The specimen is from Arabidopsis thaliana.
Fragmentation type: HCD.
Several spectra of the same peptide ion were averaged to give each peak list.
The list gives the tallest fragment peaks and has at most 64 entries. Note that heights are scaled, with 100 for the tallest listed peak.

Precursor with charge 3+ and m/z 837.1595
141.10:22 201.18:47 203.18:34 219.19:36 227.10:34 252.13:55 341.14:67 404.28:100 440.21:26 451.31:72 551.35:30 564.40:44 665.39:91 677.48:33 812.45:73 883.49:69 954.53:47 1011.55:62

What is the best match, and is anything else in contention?
[iTRAQ8plex]-VFNFAAGPATLPENVLLK[iTRAQ8plex]
Probability correct: 99%

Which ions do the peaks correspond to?
227.10 → PE internal
341.14 → PEN internal
404.28 → b1
440.21 → PENV internal
451.31 → y1
551.35 → b2
564.40 → y2
665.39 → b3
677.48 → y3
812.45 → b4
883.49 → b5
954.53 → b6
1011.55 → b7

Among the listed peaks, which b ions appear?
b1, b2, b3, b4, b5, b6 and b7.

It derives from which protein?
Phosphoserine aminotransferase 1, chloroplastic (PSAT1, Q96255), residues 73 to 90.